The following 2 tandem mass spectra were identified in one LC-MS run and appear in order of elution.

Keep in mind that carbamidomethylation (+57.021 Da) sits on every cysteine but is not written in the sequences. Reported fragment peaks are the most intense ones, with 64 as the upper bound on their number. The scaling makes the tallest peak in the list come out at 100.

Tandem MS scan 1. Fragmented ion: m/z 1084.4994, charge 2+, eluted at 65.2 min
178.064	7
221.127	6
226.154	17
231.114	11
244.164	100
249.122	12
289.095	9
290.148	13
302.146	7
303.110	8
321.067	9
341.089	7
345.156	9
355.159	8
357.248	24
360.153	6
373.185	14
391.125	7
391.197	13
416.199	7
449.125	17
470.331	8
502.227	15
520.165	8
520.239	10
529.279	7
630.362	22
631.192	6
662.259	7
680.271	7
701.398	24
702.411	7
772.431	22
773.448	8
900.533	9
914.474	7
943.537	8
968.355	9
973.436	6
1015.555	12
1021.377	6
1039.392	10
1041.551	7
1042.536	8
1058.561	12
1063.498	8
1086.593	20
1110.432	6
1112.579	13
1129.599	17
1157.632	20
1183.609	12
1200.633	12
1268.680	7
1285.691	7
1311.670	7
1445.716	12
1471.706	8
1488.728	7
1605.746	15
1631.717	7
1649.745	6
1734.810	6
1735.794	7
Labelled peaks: y(2) +PK 244.164, y(3) +L 357.248, y(4) +L 470.331, y(5) +C 630.362, y(6) +A 701.398, y(7) +A 772.431, y(8) +K[Carbamyl] 943.537, y(9) +D 1058.561, y(10) +A 1129.599, y(11) +A 1200.633, y(13) +CQ 1488.728, b(3) +AAF 290.148, b(4) +T 391.197, b(5) +E 520.239, b(6) +C 680.271, b(8) +CQ 968.355, b(9) +A 1039.392, b(10) +A 1110.432, y(2)-18 226.154, y(10)-17 1112.579, y(11)-17 1183.609, y(12)-17 1311.670, y(13)-17 1471.706, y(14)-17 1631.717, b(4)-18 373.185, b(5)-18 502.227, b(6)-18 662.259, b(9)-18 1021.377, internal FT-28 221.127, internal FT 249.122, internal CQ 289.095, internal AAC 303.110, internal CC 321.067, internal ACL 345.156, internal TEC 391.125, internal CCQ 449.125, internal CCQA 520.165
Peptide call: AAFTECCQAADK[Carbamyl]AACLLPK
Conf.: 0.90

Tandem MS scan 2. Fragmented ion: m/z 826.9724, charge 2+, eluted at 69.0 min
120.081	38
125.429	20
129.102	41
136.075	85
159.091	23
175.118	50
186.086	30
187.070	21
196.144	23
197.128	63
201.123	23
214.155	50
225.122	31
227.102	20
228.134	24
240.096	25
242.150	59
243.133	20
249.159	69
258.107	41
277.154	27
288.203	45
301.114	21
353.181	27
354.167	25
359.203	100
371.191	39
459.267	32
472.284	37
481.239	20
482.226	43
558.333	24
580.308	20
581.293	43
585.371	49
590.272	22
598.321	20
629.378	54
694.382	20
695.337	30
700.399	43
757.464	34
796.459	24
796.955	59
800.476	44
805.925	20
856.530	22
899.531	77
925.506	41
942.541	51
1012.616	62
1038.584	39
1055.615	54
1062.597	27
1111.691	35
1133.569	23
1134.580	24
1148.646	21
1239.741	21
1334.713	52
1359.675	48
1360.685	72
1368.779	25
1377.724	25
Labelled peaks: y(1) +R 175.118, y(3) +PS 359.203, y(4) +L 472.284, y(5) +L 585.371, y(6) +D 700.399, y(8) +AK[Carbamyl] 942.541, y(9) +I 1055.615, b(2) +QL 242.150, b(3) +E 371.191, b(5) +QV 598.321, y(8)-17 925.506, y(9)-17 1038.584, b(2)-17 225.122, b(3)-18 353.181, b(3)-17 354.167, b(4)-18 481.239, b(4)-17 482.226, b(5)-18 580.308, b(5)-17 581.293, b(6)-17 694.382, a(2) 214.155
Peptide call: QLEQVIAK[Carbamyl]DLLPSR
Conf.: 0.90

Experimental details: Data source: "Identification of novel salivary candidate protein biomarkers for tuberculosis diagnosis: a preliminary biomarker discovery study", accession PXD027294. The sample comes from Homo sapiens. Saliva from people presenting with symptoms suggestive of tuberculosis was profiled by label-free shotgun proteomics to find candidate diagnostic protein biomarkers. Eleven confirmed TB cases were age-matched with eleven patients with other respiratory diseases, and pooled TB and non-TB samples were also run. Experimental condition: material: saliva. The digestion used trypsin. MS instrument: Q Exactive | fragmentation: HCD.